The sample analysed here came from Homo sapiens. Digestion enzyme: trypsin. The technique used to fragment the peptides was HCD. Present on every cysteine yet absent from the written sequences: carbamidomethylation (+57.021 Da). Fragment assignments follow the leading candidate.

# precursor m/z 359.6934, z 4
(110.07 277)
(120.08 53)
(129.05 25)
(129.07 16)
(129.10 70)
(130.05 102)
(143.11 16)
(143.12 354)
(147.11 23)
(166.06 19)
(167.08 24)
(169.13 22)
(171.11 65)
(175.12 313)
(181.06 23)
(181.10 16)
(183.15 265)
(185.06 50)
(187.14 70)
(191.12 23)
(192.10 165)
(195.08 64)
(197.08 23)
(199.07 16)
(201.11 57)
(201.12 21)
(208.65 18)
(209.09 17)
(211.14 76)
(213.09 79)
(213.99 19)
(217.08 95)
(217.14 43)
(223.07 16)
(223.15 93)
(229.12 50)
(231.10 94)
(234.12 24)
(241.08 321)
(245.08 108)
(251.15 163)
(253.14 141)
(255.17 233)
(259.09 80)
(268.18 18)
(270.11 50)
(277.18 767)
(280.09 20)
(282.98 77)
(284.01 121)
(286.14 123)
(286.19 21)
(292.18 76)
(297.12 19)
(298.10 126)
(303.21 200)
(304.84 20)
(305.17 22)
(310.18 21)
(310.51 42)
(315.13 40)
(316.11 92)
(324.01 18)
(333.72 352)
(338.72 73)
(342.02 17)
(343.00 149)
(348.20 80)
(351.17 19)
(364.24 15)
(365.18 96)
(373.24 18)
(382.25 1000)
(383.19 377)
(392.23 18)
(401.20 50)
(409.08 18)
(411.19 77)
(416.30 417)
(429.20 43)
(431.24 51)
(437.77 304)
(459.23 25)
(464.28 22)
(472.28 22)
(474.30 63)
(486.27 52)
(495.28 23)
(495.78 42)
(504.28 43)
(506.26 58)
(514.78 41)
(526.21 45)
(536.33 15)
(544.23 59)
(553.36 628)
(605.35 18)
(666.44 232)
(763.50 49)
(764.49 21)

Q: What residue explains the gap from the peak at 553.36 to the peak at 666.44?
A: The gap comes to 113.08. The residue that fits is leucine or isoleucine (L/I), residue mass 113.08.

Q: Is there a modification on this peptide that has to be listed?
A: No reportable modification.

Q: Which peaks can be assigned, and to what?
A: y1 +R at 175.12 | y2 +K at 303.21 | y3 +I at 416.30 | y3(2+) at 208.65 | y4 +H at 553.36 | y4(2+) at 277.18 | y5 +L at 666.44 | y5(2+) at 333.72 | y6 +P at 763.50 | y6(2+) at 382.25 | y6(3+) at 255.17 | y8(2+) +DE at 504.28 | b2 +EE at 259.09 | b3 +G at 316.11 | b4 +I at 429.20 | b5 +D at 544.23 | y2-NH3 at 286.19 | y4-NH3 at 536.33 | y7-H2O(2+) at 437.77 | y8-H2O(2+) at 495.28 | b2-H2O at 241.08 | b3-H2O at 298.10 | b4-H2O at 411.19 | b5-H2O at 526.21 | a2 at 231.10 | a4 at 401.20 | int(GI-CO) at 143.12 | int(GI) at 171.11 | int(PL-CO) at 183.15 | int(ID-CO) at 201.12 | int(PL) at 211.14 | int(DE-CO) at 217.08 | int(LH-CO) at 223.15 | int(ID) at 229.12 | int(DE) at 245.08 | int(LH) at 251.15 | int(GID) at 286.14 | int(PLH) at 348.20 | H immonium at 110.07

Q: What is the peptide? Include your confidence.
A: EEGIDEPLHIKR (very high)

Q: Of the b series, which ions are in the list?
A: b2, b3, b4 and b5.

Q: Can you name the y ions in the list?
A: y1, y2, y3, y4, y5, y6 and y8.